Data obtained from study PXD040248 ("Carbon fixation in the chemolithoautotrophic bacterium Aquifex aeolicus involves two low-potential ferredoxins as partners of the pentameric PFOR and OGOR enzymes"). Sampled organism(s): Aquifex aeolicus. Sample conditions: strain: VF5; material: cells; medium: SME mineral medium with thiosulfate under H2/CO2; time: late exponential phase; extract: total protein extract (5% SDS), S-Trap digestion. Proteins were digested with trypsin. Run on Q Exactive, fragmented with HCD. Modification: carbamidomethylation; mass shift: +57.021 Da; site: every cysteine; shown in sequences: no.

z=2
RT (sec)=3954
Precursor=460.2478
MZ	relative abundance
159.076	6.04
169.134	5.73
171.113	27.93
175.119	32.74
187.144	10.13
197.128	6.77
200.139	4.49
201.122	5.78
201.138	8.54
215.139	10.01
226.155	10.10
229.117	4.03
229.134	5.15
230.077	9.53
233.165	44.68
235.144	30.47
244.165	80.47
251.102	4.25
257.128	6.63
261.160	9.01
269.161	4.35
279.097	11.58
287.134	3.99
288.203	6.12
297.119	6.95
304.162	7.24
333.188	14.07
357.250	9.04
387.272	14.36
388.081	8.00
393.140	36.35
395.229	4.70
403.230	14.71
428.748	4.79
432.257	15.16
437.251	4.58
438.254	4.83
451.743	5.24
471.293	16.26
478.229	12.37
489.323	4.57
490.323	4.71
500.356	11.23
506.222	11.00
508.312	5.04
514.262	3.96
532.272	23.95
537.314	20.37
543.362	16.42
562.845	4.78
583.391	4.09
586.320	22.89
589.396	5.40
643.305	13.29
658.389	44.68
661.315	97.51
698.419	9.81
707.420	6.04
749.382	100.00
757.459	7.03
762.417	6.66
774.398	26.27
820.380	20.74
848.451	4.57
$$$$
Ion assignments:
mz,ion
171.113,b(2)
226.155,y(2)-H2O
244.165,y(2)
357.250,y(3)
393.140,internal-YDN
471.293,y(4)
506.222,internal-YDNL
586.320,y(5)
749.382,y(6)
848.451,y(7)
Putative peptide: AVYDNLPK, high
Precursor error: -0.0 ppm | Matched intensity: 32% | Backbone bonds with an ion: 6 of 7 | Precursor neutral mass: 918.481 Da
Probably mixed in: YVDGVIVR (2+, m/z 460.76): y(1) 175.119, y(3) 387.272, y(5) 543.362, y(6) 658.389, y(7) 757.459